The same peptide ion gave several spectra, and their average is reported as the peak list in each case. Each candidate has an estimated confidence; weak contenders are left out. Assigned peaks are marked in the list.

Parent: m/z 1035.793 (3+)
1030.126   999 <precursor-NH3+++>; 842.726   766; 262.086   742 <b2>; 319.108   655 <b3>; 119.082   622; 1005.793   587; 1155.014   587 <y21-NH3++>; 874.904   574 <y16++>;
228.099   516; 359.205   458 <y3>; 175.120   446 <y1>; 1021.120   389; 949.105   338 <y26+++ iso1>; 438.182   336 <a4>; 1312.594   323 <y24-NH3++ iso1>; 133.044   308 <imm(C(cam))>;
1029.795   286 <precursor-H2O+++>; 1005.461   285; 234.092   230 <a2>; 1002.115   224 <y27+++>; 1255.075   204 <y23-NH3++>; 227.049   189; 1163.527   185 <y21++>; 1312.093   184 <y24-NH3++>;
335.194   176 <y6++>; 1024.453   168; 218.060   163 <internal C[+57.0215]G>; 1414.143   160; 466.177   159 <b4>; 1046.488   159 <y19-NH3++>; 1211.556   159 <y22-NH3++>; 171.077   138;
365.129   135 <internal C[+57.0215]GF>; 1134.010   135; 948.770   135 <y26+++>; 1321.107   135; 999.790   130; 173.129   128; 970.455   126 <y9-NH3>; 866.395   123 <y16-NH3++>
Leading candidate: TC[+57.0215]GFNSIGC[+57.0215]GFRPGNFSC[+57.0215]VSAC[+57.0215]GPRPSR
Confidence: probable, 90%
Modified residues: carbamidomethylation on C2, carbamidomethylation on C9, carbamidomethylation on C18 and carbamidomethylation on C22 | Backbone bonds with an ion: 9 of 27 | Protein's organism: Homo sapiens

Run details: Sample organism: Homo sapiens. Ion dissociation was performed by HCD.